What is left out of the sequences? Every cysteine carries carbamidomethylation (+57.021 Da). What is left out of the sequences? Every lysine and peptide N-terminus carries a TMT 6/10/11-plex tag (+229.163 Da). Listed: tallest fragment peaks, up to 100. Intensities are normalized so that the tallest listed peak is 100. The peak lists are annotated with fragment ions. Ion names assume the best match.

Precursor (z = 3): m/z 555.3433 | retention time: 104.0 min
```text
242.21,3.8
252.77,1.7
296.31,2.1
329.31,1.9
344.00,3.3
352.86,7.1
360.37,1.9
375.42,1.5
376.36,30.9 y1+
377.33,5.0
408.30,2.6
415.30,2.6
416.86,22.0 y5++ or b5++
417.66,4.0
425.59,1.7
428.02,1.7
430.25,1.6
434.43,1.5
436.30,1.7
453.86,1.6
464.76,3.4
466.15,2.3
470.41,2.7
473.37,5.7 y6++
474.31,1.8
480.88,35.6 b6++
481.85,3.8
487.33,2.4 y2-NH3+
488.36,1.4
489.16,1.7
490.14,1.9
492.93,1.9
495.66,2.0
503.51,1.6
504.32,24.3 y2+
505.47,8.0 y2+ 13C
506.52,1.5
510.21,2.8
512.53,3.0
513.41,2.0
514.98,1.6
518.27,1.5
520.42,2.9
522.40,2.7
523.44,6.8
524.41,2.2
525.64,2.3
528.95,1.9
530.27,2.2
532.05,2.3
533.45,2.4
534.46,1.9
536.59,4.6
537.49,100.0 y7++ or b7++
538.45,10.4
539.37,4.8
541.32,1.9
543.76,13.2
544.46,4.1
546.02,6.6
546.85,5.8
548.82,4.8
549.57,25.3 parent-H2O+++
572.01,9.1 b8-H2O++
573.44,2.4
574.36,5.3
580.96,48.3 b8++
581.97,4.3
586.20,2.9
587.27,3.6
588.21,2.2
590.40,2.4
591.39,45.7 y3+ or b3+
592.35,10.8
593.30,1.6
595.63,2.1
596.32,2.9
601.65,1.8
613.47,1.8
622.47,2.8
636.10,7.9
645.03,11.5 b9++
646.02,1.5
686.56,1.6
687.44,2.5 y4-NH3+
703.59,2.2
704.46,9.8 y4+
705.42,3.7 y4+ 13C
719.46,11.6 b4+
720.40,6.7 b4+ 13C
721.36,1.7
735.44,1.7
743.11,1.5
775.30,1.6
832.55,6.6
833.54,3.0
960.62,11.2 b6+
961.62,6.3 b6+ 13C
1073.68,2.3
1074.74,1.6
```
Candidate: FTIQLQLSQK (0.99)
Modifications: only the fixed ones; Elemental formula: C71[13C]8H132N16[15N]2O20; Mass error: +0.4 ppm; Share of listed intensity explained: 63%; Backbone bonds with an ion: 4 of 9; Species: Homo sapiens; Stretches of unproven order: F1-Q4, L5-Q6, L7-S8

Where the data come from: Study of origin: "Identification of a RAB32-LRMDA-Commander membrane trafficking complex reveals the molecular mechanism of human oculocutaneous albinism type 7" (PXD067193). The sample was obtained from Homo sapiens. Experimental condition: material: GFP-trap pulldown from cultured cells; treatment: GFP-trap pull-down; method: TMT 10plex, high-pH fractionated, SPS-MS3, Proteome Discoverer result file. Peptides were produced with trypsin as the protease. Which fragmentation method? CID. Fragment tolerance: 0.5 m/z.